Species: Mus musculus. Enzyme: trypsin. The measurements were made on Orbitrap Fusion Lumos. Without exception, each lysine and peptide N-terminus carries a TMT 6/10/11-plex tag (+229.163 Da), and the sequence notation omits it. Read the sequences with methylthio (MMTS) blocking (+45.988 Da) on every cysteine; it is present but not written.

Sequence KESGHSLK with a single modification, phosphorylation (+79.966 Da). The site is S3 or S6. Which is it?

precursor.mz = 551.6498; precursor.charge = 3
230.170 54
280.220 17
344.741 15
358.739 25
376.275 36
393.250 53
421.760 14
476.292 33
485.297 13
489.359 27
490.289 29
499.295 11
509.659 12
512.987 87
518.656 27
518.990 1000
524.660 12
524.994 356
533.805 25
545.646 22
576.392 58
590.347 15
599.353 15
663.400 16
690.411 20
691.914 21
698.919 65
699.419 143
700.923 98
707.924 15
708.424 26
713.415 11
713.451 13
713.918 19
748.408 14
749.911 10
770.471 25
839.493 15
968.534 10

Site: S3. Peptide: KES(ph)GHSLK. When tested against y3 at 576.392, y4 at 713.451 and y5 at 770.471, the placement at S3 holds and the placement at S6 does not.

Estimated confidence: firm
Fragment ions:
518.990,precursor-H3PO4+++
576.392,y3
230.170,tag ion
393.250,b3-H3PO4++
376.275,y1
490.289,b5-H3PO4++
489.359,y2
770.471,y5
533.805,b6-H3PO4++
358.739,b2++
545.646,precursor-H2O+++
839.493,y6-H3PO4
590.347,b7-H3PO4++
421.760,b4-H3PO4++
713.451,y4
968.534,y7-H3PO4